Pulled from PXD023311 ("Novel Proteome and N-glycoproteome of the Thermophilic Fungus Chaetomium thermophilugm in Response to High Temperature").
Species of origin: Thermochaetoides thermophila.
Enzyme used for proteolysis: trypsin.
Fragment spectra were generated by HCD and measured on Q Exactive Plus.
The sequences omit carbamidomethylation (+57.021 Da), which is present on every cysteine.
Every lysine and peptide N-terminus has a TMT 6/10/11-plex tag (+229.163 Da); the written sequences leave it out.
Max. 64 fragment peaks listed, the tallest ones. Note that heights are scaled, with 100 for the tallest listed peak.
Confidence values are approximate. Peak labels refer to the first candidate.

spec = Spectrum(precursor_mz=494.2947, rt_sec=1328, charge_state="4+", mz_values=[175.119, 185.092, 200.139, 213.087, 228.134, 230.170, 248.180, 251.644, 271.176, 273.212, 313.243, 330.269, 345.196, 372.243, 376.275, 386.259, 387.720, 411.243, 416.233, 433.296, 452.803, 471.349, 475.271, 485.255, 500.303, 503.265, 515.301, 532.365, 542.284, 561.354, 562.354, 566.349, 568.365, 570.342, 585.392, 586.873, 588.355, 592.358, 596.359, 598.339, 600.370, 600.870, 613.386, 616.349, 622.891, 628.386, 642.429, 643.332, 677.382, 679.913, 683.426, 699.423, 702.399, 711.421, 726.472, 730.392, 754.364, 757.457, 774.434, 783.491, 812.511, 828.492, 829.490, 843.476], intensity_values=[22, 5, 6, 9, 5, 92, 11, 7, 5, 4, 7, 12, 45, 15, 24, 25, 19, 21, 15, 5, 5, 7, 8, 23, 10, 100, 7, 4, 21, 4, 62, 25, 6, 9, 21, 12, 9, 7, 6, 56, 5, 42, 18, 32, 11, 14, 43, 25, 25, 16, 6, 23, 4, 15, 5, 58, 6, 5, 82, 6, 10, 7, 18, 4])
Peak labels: 185.092 -> internal PD-28, 200.139 -> internal IN-28, 213.087 -> internal PD, 228.134 -> internal IN, 230.170 -> tag ion, 345.196 -> b1, 376.275 -> y1, 387.720 -> y4^2+, 416.233 -> b2, 471.349 -> internal IK, 475.271 -> a3, 485.255 -> b3-18, 503.265 -> b3, 562.354 -> y2, 566.349 -> y5^2+, 570.342 -> internal KPD, 585.392 -> internal NIK, 588.355 -> a4, 592.358 -> b7-17^2+, 598.339 -> b4-18, 600.870 -> b7^2+, 616.349 -> b4, 622.891 -> y6^2+, 677.382 -> y3, 679.913 -> y7^2+, 683.426 -> internal IKPD, 702.399 -> a5, 730.392 -> b5, 774.434 -> y4, 843.476 -> b6
Putative IDs:
  DASINIKPDWK [0.99]
Mods: only the fixed ones; Elemental formula: C82[13C]12H151N18[15N]3O24; Precursor mass error: -2.9 ppm; Intensity explained: 67%; Bonds covered: 10 of 10; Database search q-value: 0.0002; Protein's organism: Chaetomium thermophilum; Observed mass: 1973.150 Da; Residues whose order the peaks leave open: none